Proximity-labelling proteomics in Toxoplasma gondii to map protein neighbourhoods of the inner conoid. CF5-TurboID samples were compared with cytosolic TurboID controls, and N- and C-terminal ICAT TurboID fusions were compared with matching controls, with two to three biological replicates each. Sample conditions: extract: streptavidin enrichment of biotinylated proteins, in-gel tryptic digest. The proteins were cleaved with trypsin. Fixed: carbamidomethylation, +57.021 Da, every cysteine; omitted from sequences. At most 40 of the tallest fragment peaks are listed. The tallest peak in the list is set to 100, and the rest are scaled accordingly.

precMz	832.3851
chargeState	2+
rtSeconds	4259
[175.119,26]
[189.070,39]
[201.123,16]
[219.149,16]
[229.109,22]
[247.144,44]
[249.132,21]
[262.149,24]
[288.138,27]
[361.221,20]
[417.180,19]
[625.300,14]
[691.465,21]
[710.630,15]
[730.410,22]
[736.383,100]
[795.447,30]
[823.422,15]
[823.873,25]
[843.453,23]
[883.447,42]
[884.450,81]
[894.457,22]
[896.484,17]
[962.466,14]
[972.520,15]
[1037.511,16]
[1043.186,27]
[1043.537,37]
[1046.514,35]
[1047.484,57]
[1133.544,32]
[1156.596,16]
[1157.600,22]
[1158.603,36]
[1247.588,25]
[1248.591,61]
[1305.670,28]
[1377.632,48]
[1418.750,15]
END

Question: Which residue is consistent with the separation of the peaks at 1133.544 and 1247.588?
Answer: That is a gap of 114.044, so it matches asparagine (N) (residue mass 114.043).

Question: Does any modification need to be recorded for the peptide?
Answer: Negative.

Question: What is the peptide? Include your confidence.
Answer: MGVENSYFPMFVSR (confident, 99%)

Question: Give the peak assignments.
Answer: 175.119 is y1; 189.070 is b2; 262.149 is y2; 288.138 is b3; 361.221 is y3; 417.180 is b4; 736.383 is y6; 823.873 is p-NH3²⁺; 883.447 is y7; 1046.514 is y8; 1133.544 is y9; 1247.588 is y10

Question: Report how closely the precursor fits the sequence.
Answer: The expected m/z is 832.3840, making the error +1.3 ppm.

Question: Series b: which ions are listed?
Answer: b2, b3 and b4.